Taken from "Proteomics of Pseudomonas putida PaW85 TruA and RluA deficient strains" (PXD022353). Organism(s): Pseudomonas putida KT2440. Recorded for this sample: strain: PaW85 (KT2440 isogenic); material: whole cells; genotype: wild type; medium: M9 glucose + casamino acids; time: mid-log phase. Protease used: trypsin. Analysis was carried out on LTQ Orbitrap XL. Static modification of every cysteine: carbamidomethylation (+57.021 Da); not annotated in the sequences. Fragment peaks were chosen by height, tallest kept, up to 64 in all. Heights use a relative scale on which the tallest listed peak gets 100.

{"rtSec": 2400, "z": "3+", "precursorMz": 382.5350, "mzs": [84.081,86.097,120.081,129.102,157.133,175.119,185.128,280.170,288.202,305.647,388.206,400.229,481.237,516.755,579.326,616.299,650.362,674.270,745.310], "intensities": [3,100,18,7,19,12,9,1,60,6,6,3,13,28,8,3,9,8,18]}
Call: IAADTDRDIR
Confidence: 99%
Mods: none
Backbone bonds with an ion: 6 of 9
Source protein: Transcriptional accessory protein (yhgF, Q88R88)
Precursor neutral mass: 1144.583 Da
Labelled peaks: 175.119 y1+ | 288.202 y2+ | 280.170 y4++ | 388.206 y6++ | 481.237 y8++ | 516.755 y9++ | 185.128 b2+ | 157.133 a2+ | 86.097 imm. L/I